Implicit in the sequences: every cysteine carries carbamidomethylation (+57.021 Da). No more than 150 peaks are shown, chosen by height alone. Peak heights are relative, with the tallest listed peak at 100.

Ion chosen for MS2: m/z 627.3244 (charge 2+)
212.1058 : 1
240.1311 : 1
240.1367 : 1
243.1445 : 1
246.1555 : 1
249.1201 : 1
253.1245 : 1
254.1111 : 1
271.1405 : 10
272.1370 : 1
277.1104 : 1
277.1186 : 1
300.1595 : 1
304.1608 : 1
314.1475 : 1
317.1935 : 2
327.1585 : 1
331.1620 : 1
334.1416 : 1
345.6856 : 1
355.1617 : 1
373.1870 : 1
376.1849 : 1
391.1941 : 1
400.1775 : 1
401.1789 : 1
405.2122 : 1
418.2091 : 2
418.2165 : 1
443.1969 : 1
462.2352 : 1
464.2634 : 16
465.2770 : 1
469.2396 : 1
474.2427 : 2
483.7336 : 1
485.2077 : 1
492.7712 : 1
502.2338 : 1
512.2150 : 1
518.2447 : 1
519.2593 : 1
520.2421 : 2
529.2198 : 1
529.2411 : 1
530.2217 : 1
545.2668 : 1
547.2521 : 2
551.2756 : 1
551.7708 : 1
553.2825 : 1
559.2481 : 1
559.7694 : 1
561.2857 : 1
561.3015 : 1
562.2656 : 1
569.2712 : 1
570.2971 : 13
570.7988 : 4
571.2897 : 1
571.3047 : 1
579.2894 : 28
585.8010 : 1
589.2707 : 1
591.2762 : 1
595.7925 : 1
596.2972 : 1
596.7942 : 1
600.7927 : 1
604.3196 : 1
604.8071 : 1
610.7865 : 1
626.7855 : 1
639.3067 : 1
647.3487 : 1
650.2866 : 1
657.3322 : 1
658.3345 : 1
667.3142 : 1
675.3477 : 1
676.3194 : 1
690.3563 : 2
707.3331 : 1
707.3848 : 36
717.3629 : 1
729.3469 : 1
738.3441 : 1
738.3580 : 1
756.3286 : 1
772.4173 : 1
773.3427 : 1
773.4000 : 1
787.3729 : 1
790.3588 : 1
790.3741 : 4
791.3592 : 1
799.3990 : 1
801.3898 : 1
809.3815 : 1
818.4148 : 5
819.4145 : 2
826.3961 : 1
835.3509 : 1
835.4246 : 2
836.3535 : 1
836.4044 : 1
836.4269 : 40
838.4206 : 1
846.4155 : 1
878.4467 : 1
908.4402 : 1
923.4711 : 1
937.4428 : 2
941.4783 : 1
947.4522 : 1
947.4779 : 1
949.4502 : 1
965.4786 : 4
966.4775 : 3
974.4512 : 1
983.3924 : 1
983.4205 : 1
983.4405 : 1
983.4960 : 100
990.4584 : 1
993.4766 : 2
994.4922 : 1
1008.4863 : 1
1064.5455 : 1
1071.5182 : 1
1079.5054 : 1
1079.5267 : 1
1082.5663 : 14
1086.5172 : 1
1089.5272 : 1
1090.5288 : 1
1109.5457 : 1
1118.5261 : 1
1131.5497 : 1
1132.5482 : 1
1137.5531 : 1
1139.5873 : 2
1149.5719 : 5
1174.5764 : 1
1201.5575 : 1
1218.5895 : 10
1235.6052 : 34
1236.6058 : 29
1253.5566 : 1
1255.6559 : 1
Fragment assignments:
246.1555  y2
317.1935  y3
464.2634  y4
579.2894  y5
707.3848  y6
836.4269  y7
983.4960  y8
1082.5663  y9
1139.5873  y10
570.2971  y10^2
271.1405  b3
418.2091  b4
547.2521  b5
675.3477  b6
790.3741  b7
937.4428  b8
1008.4863  b9
1079.5267  b10
562.2656  y5-NH3
690.3563  y6-NH3
345.6856  y6-NH3^2
818.4148  y7-H2O
965.4786  y8-H2O
483.7336  y8-NH3^2
1064.5455  y9-H2O
254.1111  b3-NH3
529.2411  b5-H2O
657.3322  b6-H2O
773.3427  b7-NH3
243.1445  a3
519.2593  a5
647.3487  a6
277.1186  internal FE
334.1416  internal DFA
376.1849  internal VFE
405.2122  internal FEK
462.2352  internal KDFA
520.2421  internal FEKD
570.7988  y10^2 isotope
571.3047  y10^2 2nd isotope
658.3345  b6-H2O isotope
819.4145  y7-H2O isotope
966.4775  y8-H2O isotope
Top candidate: NGVFEKDFAAR (prob. 99%)
Modifications: none
Formula: C56H84N16O17
Calculated monoisotopic mass: 1252.6200 Da
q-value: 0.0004
Measured neutral mass: 1252.634 Da

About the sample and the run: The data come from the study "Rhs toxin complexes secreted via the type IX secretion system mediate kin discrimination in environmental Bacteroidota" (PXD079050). Material from Chryseobacterium nematophagum was analysed. Conditions of this sample: material: culture supernatant (secreted proteins); genotype: wild type; time: overnight culture; extract: TCA precipitation. enzyme=trypsin. These spectra were measured on timsTOF HT.